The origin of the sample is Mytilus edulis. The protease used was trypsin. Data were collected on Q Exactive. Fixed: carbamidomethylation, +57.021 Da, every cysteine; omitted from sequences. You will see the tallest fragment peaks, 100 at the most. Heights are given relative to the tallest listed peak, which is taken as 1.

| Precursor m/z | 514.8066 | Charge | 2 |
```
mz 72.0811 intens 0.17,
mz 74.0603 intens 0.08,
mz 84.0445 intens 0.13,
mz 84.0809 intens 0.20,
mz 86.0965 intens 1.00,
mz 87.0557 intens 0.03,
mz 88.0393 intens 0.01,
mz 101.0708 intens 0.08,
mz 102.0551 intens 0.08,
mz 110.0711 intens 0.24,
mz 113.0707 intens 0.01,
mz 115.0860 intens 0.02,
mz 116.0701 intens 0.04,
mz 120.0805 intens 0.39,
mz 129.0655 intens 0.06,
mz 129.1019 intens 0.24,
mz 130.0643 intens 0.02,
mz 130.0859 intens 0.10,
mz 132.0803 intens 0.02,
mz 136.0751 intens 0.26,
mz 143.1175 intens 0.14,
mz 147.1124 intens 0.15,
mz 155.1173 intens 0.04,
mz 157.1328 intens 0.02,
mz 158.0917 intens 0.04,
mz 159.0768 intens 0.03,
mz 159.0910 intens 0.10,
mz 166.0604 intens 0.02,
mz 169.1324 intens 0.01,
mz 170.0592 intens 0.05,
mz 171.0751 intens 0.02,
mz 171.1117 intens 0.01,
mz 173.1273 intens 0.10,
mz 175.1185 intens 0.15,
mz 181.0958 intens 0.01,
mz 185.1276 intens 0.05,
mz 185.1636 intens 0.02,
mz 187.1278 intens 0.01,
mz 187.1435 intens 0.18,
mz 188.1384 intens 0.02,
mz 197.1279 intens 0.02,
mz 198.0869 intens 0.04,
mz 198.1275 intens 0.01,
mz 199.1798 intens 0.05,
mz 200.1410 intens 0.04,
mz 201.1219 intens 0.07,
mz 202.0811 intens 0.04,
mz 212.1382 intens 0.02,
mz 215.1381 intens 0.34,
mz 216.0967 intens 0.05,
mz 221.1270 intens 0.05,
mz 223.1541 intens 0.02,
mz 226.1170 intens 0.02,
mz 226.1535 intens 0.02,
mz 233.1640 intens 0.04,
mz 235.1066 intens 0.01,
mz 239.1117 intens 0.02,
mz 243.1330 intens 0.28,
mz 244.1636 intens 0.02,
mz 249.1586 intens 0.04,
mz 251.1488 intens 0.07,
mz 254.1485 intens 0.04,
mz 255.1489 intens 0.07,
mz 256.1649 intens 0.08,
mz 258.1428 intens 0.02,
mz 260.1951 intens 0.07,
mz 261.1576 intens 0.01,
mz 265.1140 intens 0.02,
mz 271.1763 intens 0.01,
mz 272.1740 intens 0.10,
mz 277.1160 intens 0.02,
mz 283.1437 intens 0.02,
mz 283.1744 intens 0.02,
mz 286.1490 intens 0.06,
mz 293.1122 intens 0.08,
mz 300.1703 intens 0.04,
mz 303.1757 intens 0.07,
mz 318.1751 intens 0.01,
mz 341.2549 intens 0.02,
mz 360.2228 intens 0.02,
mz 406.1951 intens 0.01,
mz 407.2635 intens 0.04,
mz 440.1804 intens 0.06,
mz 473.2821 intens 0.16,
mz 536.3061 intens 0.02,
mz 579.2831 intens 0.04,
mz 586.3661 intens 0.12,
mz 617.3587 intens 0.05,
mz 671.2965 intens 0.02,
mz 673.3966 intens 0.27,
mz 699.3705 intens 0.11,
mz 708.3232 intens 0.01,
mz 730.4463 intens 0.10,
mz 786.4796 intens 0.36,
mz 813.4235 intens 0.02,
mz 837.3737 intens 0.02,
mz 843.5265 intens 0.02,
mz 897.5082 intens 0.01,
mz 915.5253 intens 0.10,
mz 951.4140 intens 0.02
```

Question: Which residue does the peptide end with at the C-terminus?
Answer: Arginine, written R.

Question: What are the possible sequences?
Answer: LELSLGIQR, confident, 99%

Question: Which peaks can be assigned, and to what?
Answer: 84.04 Imm-E-H2O; 86.10 Imm-L/I; 101.07 Imm-Q; 102.06 Imm-E; 158.09 y1-NH3; 175.12 y1; 215.14 a2; 243.13 b2; 258.14 int SLG; 286.15 y2-NH3; 303.18 y2; 473.28 y4; 586.37 y5; 673.40 y6; 786.48 y7; 897.51 y8-H2O; 915.53 y8

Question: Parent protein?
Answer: Spectrin beta chain (MEDL_33066, A0A8S3SNE2), residues 472 to 480.

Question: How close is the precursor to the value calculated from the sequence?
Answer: Theory gives m/z 514.8086; the error is then -3.8 ppm.

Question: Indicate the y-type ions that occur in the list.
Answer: y1, y2, y4, y5, y6, y7 and y8.